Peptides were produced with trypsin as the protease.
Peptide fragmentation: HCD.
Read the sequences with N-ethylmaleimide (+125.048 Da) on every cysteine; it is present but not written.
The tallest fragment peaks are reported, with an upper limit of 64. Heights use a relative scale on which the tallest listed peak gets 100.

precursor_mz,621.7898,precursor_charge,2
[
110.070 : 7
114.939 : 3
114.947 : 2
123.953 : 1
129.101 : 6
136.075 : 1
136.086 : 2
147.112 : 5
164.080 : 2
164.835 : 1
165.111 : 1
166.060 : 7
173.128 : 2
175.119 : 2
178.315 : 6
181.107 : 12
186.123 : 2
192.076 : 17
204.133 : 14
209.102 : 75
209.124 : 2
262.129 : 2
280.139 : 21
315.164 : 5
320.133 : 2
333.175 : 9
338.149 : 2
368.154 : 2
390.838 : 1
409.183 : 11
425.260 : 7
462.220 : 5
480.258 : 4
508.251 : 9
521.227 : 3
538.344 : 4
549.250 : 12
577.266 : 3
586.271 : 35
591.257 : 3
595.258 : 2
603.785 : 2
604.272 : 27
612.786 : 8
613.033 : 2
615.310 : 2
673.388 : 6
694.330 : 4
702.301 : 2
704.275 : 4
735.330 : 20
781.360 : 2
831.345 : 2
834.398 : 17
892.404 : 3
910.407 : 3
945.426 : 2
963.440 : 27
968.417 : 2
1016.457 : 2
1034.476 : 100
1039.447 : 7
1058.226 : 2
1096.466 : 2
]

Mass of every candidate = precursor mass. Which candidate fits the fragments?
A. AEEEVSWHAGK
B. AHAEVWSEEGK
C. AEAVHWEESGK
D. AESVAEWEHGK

B. Number of matched b and y ions: 7 for A, 19 for B, 9 for C and 5 for D.

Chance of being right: 99%
Peak labels: immonium H = 110.07, y1-H2O = 129.10, y1 = 147.11, a2 = 181.11, y2-H2O = 186.12, y2 = 204.13, b2 = 209.10, b3-H2O = 262.13, b3 = 280.14, y3-H2O = 315.16, y3 = 333.18, b4 = 409.18, y4 = 462.22, a5 = 480.26, b5 = 508.25, y5 = 549.25, y10-H2O++ = 577.27, y10++ = 586.27, parent-H2O++ = 612.79, b6 = 694.33, y6 = 735.33, b7 = 781.36, y7 = 834.40, b8 = 910.41, y8-H2O = 945.43, y8 = 963.44, y9-H2O = 1016.46, y9 = 1034.48, b9 = 1039.45, b10 = 1096.47